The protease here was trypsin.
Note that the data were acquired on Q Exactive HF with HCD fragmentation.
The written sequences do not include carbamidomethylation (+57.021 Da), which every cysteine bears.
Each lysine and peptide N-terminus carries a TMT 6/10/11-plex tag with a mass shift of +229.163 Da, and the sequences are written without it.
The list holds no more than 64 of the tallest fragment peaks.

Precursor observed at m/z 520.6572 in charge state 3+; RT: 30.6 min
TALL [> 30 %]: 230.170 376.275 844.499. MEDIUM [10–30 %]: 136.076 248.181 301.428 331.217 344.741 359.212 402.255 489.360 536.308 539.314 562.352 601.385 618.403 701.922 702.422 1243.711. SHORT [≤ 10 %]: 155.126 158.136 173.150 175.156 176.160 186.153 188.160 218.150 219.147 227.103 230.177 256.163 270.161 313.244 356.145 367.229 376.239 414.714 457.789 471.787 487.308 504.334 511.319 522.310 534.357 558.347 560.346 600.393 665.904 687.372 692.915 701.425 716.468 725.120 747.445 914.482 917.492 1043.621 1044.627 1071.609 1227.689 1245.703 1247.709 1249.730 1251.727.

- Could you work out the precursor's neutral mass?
  1558.950 Da, found by subtracting 1.00728 from the m/z and multiplying the difference by 3.

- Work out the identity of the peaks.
  230.170 = intact tag | 331.217 = a(1) | 356.145 = internal PEE | 359.212 = b(1) | 376.275 = y(1) | 471.787 = b(4) 2+ | 489.360 = y(2) | 536.308 = b(5) 2+ | 600.393 = y(3)-H2O | 601.385 = y(6) 2+ | 618.403 = y(3) | 716.468 = b(2) | 747.445 = y(4) | 844.499 = y(5) | 1043.621 = a(5) | 1044.627 = a(5) isotope | 1071.609 = b(5)

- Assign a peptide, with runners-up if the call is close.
  EKPEEIK - 99%

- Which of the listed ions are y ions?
  y1, y2, y3, y4, y5 and y6.